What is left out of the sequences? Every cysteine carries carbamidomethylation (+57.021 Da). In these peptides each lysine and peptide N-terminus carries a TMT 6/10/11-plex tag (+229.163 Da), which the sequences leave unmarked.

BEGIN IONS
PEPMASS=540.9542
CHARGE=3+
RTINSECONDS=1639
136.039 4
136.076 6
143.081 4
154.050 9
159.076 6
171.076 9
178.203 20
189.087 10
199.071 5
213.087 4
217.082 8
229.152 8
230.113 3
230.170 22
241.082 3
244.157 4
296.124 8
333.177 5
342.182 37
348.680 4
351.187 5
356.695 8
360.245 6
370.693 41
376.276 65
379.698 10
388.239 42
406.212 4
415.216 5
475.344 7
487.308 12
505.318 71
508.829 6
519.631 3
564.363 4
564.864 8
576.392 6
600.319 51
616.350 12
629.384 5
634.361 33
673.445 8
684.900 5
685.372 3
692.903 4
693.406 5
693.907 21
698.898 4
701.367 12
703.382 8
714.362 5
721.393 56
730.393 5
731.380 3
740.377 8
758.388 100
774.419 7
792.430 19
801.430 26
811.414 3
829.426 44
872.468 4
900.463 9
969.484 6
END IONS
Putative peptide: GTPDTGAASEEK (firm, 99%)
Error: -0.0 ppm
Matched intensity: 70%
Organism: Mus musculus
Assigned peaks:
int. AA: 143.081
int. TG: 159.076
int. DT-CO: 189.087
int. DT-H2O: 199.071
int. PD: 213.087
int. DT: 217.082
int. TGA: 230.113
intact tag: 230.170
y2-H2O++: 244.157
a2+: 360.245
y1+: 376.276
b2+: 388.239
y2-H2O+: 487.308
y2+: 505.318
b4+: 600.319
y3-H2O+: 616.350
y3+: 634.361
b5+: 701.367
y4-H2O+: 703.382
y4+: 721.393
a6+: 730.393
b6-H2O+: 740.377
b6+: 758.388
y5-H2O+: 774.419
y5+: 792.430
a7+: 801.430
b7-H2O+: 811.414
b7+: 829.426
a8+: 872.468
b8+: 900.463
b9-H2O+: 969.484

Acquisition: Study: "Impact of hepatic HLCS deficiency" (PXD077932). organism=Mus musculus. Experimental condition: run type: fraction series; material: liver; genotype: Hlcs floxed; time: 24 h fasted; tmt mix: eGFP-injected control and iCre-injected Hlcs liver knockout; fraction: 11. Proteins were proteolysed with trypsin. Fragmentation: HCD; instrument: Orbitrap Fusion Lumos.